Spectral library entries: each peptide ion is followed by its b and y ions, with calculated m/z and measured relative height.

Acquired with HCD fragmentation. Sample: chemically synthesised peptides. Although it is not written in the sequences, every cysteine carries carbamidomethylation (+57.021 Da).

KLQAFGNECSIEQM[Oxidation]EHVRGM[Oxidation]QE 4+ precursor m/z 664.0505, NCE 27
148.060 16.5 = y1
242.186 3.9 = b2
370.245 20.0 = b3
441.282 22.5 = b4
444.732 24.0 = b8^2
501.227 5.7 = y8^2
506.894 5.6 = y12^3
524.748 5.6 = b9^2
568.264 4.3 = b10^2
588.350 28.1 = b5
589.248 10.8 = y14^3
636.277 8.5 = y5
638.774 14.0 = y10^2
645.372 13.5 = b6
703.295 70.2 = y11^2
759.415 32.8 = b7
759.837 39.9 = y12^2
803.353 100.0 = y13^2
842.367 5.6 = y21^3
872.404 8.5 = y7
883.369 40.7 = y14^2
888.457 30.5 = b8
947.890 4.6 = y15^2

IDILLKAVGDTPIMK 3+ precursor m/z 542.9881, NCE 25
147.113 0.9 = y1
229.118 30.3 = b2
278.153 0.9 = y2
342.202 10.5 = b3
430.731 0.6 = y8^2
433.789 0.9 = b8^2
455.286 5.2 = b4
488.290 5.5 = y4
530.297 10.5 = y10^2
568.370 1.3 = b5
586.839 25.7 = y11^2
589.338 6.5 = y5
643.381 45.4 = y12^2
696.465 0.8 = b6
699.923 100.0 = y13^2
704.365 2.9 = y6
757.437 75.5 = y14^2
761.386 20.3 = y7
767.503 6.1 = b7
860.455 4.7 = y8
931.492 7.9 = y9
1059.587 2.4 = y10

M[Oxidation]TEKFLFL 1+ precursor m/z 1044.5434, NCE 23
249.090 11.3 = b2
378.133 13.1 = b3
506.228 20.6 = b4
653.296 48.9 = b5
667.418 15.1 = y5
766.380 100.0 = b6
913.449 95.5 = b7

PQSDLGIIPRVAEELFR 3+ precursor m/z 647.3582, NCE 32
175.119 8.4 = y1
226.119 41.7 = b2
313.151 6.5 = b3
322.187 0.7 = y2
428.178 8.8 = b4
435.271 3.1 = y3
539.306 0.6 = b10^2
541.262 2.3 = b5
558.812 9.6 = y9^2
564.314 3.1 = y4
598.283 1.5 = b6
671.896 5.2 = y11^2
688.880 0.6 = b13^2
693.357 0.7 = y5
700.406 30.2 = y12^2
711.367 1.9 = b7
753.402 1.6 = b14^2
756.948 32.8 = y13^2
764.394 0.7 = y6
809.944 0.5 = b15^2
814.462 15.0 = y14^2
824.451 0.6 = b8
857.978 100.0 = y15^2
863.462 1.9 = y7
922.007 33.9 = y16^2

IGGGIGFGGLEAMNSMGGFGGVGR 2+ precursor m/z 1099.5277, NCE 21
175.119 26.1 = y1
232.140 86.8 = y2
285.156 44.9 = b4
388.230 24.0 = y4
398.240 46.3 = b5
445.252 82.1 = y5
455.261 13.8 = b6
592.320 19.2 = y6
602.330 42.3 = b7
649.342 38.9 = y7
659.351 21.5 = b8
706.363 100.0 = y8
716.373 26.2 = b9
829.457 56.6 = b10
837.404 30.8 = y9
872.401 5.3 = y18^2
900.911 68.2 = y19^2
924.436 45.3 = y10
957.453 25.1 = y20^2
958.499 65.0 = b11
985.964 20.2 = y21^2
1014.475 60.1 = y22^2
1029.536 38.5 = b12
1038.479 80.7 = y11
1042.986 23.0 = y23^2
1160.577 34.6 = b13
1169.519 57.2 = y12
1240.556 69.9 = y13
1274.620 23.1 = b14
1361.652 12.4 = b15
1369.599 63.2 = y14
1482.683 16.0 = y15
1492.692 23.3 = b16
1539.704 25.5 = y16
1549.714 7.9 = b17
1596.726 68.8 = y17
1606.735 4.0 = b18
1743.794 15.6 = y18
1753.804 13.5 = b19
1800.816 38.6 = y19
1810.825 3.2 = b20
1966.915 13.2 = b22